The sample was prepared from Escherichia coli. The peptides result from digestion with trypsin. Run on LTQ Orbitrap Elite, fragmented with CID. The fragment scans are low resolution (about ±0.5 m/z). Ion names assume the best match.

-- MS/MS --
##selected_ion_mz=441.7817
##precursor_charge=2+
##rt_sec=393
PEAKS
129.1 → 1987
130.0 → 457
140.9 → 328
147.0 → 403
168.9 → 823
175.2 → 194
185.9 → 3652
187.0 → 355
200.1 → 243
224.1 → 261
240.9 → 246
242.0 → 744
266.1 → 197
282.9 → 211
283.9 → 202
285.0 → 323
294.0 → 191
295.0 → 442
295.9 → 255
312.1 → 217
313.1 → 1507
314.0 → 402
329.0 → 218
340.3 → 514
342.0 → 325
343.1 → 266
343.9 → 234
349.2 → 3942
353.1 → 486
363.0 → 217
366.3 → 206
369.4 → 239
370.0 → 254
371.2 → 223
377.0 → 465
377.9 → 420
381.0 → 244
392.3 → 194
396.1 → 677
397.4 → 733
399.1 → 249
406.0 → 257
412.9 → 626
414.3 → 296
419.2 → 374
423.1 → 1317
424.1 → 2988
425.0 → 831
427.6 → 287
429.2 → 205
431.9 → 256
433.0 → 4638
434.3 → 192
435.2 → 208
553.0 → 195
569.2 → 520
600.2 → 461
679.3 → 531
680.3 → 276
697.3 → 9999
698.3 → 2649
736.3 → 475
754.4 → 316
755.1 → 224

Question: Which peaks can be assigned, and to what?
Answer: y1 (147.0), y5 (600.2), y6 (697.3), y6^2+ (349.2), b2 (185.9), b3 (282.9), b7 (736.3), y1-H2O (129.1), y6-H2O (679.3), b2-NH3 (168.9), b3-NH3 (266.1), p-H2O^2+ (433.0), y6 isotope (698.3)

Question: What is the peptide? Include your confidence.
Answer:
- GKPTRPVK | 95%

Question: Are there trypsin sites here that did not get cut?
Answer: No site was missed.

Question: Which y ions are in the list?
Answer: y1, y5 and y6.

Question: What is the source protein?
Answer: Penicillin-binding protein 1B (mrcB, P02919), residues 13 to 20.

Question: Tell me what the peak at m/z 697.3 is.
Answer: The peak at m/z 697.3 belongs to y6, i.e. the last 6 residues (PTRPVK), charge 1+.